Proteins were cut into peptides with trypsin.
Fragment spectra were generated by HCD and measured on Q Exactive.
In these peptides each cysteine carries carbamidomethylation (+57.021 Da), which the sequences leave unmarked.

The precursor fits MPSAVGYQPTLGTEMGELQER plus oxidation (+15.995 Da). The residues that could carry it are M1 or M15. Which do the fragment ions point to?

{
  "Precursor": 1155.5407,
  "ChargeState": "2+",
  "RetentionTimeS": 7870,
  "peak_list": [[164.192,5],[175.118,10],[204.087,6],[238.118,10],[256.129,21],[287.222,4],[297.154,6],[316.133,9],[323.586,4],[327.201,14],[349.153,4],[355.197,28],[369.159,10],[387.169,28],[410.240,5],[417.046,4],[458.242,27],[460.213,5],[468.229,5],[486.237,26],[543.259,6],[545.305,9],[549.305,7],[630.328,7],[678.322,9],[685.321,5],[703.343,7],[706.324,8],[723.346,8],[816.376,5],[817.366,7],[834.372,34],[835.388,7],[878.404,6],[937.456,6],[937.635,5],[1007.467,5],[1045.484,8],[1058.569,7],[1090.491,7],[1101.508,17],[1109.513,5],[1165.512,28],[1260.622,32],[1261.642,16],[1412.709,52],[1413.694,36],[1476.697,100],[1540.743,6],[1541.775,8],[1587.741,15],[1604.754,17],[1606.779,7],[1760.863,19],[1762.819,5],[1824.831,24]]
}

The position is M15, as in MPSAVGYQPTLGTEM[+15.9949]GELQER. For b4 at 387.169, b8 at 834.372 and y13 at 1476.697, M15 gives a match and placement on M1 gives none.

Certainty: confident, 99%
Fragment ions:
y1	175.118
y4	545.305
y7	878.404
y10	1165.512
y13	1476.697
y14	1604.754
y16	1824.831
b3	316.133
b4	387.169
b5	486.237
b6	543.259
b7	706.324
b8	834.372
y9-H2O	1090.491
y10-CH4SO	1101.508
y14-NH3	1587.741
b4-H2O	369.159
b5-H2O	468.229
b8-H2O	816.376
a5	458.242
a7	678.322
int PSA-H2O	238.118
int PSA	256.129
int GYQ	349.153
int PSAV	355.197